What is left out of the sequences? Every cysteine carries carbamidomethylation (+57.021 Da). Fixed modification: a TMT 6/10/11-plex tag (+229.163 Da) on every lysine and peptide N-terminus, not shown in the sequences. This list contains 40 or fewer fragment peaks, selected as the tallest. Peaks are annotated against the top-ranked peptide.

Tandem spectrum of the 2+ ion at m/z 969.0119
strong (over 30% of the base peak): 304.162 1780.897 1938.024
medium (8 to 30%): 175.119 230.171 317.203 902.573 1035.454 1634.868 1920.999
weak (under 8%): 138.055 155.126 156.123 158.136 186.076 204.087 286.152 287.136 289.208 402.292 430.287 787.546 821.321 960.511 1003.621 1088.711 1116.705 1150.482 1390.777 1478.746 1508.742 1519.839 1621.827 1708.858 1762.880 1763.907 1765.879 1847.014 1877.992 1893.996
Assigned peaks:
m/z 175.119: y(1)
m/z 304.162: y(2)
m/z 821.321: y(6)
m/z 1035.454: y(8)
m/z 1150.482: y(9)
m/z 317.203: b(1)
m/z 430.287: b(2)
m/z 787.546: b(3)
m/z 902.573: b(4)
m/z 1003.621: b(5)
m/z 1116.705: b(6)
m/z 1390.777: b(8)
m/z 286.152: y(2)-H2O
m/z 287.136: y(2)-NH3
m/z 289.208: a(1)
m/z 402.292: a(2)
m/z 1088.711: a(6)
m/z 230.171: tag ion
Assignment: SIKDTICNQDER - confident, 99%
Mods: only the fixed ones; Formula: C74[13C]8H139N21[15N]2O28S; Theoretical neutral mass: 1936.0090 Da; Mass error: +0.1 ppm; Cleavages seen: 9 of 11; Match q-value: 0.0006; Precursor neutral mass: 1936.009 Da; Residues the ladder does not order: C7-N8, Q9-D10

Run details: organism=Homo sapiens. The sample: strain: iPSC line with NKX2-1 GFP and SFTPC tdTomato reporters; material: iPSC-derived alveolar epithelial type 2 cells; genotype: doxycycline-inducible KRAS G12D in AAVS1; extract: whole proteome; tmt mix: doxycycline vs vehicle. Peptides were generated by digestion with trypsin. The data come from Q Exactive HF-X. Fragment m/z values are singly charged equivalents where a charge could be assigned, and as recorded otherwise.